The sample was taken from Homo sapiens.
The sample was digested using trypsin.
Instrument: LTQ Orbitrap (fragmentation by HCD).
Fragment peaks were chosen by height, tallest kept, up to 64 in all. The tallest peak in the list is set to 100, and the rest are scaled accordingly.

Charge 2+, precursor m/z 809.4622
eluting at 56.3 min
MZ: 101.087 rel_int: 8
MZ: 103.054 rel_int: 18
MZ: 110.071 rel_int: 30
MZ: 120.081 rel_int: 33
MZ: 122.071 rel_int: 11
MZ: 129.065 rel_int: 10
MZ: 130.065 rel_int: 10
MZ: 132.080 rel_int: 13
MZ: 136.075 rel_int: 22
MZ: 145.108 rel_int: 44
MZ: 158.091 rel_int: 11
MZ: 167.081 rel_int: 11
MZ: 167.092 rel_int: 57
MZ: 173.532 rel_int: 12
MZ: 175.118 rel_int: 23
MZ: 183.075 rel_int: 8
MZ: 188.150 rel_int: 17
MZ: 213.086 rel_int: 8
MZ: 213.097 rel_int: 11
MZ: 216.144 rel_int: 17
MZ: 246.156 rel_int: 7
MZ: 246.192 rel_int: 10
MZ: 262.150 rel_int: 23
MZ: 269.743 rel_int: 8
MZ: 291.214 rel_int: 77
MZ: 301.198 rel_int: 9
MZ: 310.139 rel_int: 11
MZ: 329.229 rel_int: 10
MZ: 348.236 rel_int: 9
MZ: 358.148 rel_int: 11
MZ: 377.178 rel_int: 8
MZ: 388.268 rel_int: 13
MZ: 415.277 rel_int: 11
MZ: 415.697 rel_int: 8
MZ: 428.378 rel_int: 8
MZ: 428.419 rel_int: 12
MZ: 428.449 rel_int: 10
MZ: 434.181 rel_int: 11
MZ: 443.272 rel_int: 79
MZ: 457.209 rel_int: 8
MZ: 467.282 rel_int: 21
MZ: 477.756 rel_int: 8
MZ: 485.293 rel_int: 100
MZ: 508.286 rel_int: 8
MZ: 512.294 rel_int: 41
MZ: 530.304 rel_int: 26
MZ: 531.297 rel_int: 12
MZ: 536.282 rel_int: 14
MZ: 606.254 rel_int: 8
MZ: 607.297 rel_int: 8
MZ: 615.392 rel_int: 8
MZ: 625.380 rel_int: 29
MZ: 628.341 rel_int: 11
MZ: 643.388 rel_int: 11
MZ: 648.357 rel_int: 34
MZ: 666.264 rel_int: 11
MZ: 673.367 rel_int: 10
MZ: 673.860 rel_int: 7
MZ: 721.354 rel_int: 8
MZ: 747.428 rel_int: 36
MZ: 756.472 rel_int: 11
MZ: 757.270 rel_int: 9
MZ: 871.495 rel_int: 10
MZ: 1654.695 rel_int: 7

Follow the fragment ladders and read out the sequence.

The precursor at m/z 809.4622, charge 2+, has a neutral mass of 1616.910 Da.

y series, reading in from the C-terminus, initial value water plus a proton (19.018):
y1 291.214: +272.196 = K(+144.10)
y2 485.293: +194.079 = H(+57.02)
y3 648.357: +163.064 = Y
y4 747.428: +99.071 = V
From: last y ion; to: whole peptide (MH+); difference: 870.49 = an open gap

b series, read from the N-terminus, starting from a proton (1.007):
b1 216.144: +215.137 = A with the terminal +144.10
b2 329.229: +113.085 = L/I
b3 443.272: +114.043 = N
b4 530.304: +87.032 = S
b5 643.388: +113.084 = L/I
b6 756.472: +113.084 = L/I
b7 871.495: +115.023 = D

The match is the peptide [iTRAQ4plex]-ALNSIIDVYH[Carbamidomethyl]K[iTRAQ4plex]. Its calculated mass is 1616.913 Da. These steps cannot tell L from I.

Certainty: 90%
Peak labels: 291.214 y1, 485.293 y2, 648.357 y3, 747.428 y4, 216.144 b1, 329.229 b2, 443.272 b3, 530.304 b4, 643.388 b5, 756.472 b6, 871.495 b7, 467.282 y2-H2O, 512.294 b4-H2O, 625.380 b5-H2O, 188.150 a1, 415.277 a3, 615.392 a5, 358.148 internal YH[Carbamidomethyl], 110.071 H immonium, 136.075 Y immonium, 145.108 intact tag